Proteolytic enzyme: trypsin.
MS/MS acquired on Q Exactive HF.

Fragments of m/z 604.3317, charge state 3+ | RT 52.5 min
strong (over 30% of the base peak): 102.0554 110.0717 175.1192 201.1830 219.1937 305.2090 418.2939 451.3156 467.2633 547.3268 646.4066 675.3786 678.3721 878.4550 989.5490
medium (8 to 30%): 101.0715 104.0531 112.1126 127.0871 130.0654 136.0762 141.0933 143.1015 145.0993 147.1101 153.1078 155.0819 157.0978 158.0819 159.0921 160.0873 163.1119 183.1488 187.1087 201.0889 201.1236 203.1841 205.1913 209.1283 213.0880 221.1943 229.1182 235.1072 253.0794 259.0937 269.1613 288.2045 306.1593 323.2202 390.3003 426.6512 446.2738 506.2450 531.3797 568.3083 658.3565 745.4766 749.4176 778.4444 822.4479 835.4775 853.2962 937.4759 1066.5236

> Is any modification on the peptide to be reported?
Yes - an iTRAQ 8-plex tag on the N-terminus.

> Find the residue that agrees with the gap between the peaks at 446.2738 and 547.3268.
That is a gap of 101.0530, so it matches threonine (T) (residue mass 101.0477).

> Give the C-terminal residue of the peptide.
Residue: arginine (R).

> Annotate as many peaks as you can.
175.1192 y1 | 288.2045 y2 | 446.2738 y4 | 547.3268 y5 | 675.3786 y6 | 822.4479 y7 | 937.4759 y8 | 1066.5236 y9 | 418.2939 b1 | 531.3797 b2 | 646.4066 b3 | 745.4766 b4 | 989.5490 b6 | 658.3565 y6-NH3 | 390.3003 a1 | 101.0715 immonium Q | 102.0554 immonium E

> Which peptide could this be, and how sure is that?
[iTRAQ8plex]-LIDVEDFQTSALR - confident, 99%

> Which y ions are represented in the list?
y1, y2, y4, y5, y6, y7, y8 and y9.